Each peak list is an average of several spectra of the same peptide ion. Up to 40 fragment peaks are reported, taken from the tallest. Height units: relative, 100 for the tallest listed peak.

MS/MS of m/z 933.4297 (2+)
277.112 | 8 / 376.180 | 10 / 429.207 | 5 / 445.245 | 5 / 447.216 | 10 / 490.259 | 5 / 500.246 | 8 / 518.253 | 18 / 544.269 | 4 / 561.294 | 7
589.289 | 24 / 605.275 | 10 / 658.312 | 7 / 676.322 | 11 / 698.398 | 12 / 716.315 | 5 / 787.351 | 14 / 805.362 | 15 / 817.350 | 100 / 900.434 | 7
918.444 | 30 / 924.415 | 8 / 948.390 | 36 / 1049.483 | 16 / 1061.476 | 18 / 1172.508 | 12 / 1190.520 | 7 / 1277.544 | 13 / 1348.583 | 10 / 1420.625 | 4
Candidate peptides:
  EFVAAASELMPDC[+57.0215]GVNR (firm)
Chemical formula: C78H124N22O27S2
Calculated monoisotopic mass: 1864.8448 Da
Intensity explained: 94%
Cleavages seen: 11 of 16
Order not shown by the fragments: E1-F2, P11-D12, G14-R17
Peak identities: 277.112 -> b2 | 376.180 -> b3 | 429.207 -> b4-H2O | 445.245 -> y4 | 447.216 -> b4 | 490.259 -> a5 | 500.246 -> b5-H2O | 518.253 -> b5 | 561.294 -> a6 | 589.289 -> b6 | 605.275 -> y5 | 658.312 -> b7-H2O | 676.322 -> b7 | 787.351 -> b8-H2O | 805.362 -> b8 | 817.350 -> y7 | 900.434 -> b9-H2O | 918.444 -> b9 | 924.415 -> parent-H2O++ | 948.390 -> y8 | 1049.483 -> b10 | 1061.476 -> y9 | 1172.508 -> y10-H2O | 1190.520 -> y10 | 1277.544 -> y11 | 1348.583 -> y12

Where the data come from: The analysed material came from Zea mays. Fragment ions were generated by CID.